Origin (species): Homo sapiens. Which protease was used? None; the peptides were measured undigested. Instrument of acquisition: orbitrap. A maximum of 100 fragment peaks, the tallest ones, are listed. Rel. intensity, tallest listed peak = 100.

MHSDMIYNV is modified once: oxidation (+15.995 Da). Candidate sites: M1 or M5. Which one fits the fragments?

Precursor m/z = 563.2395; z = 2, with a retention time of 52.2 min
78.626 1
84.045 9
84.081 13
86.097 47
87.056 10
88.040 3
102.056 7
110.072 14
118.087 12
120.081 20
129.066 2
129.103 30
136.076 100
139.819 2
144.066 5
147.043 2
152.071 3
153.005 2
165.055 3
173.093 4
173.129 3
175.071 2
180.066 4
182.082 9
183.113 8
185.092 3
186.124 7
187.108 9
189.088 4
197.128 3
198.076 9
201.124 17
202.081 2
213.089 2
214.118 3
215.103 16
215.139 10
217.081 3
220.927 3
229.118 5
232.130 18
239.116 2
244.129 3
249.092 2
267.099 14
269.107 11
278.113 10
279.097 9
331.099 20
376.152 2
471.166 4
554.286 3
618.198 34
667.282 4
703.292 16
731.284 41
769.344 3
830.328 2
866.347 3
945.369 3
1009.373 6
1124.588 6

The location is M5: MHSDM(ox)IYNV. Localization to M5 is in line with b2 at 269.107 and b4 at 471.166; localization to M1 is not.

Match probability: 0.99
Peak annotations: imm(L/I) (86.097); imm(N) (87.056); imm(D) (88.040); imm(H) (110.072); y1 (118.087); imm(Y) (136.076); y2-H2O (214.118); y2-NH3 (215.103); y2 (232.130); b2 (269.107); int YN (278.113); int DM(ox)I (376.152); b4 (471.166); b5 (618.198); a6 (703.292); b6 (731.284)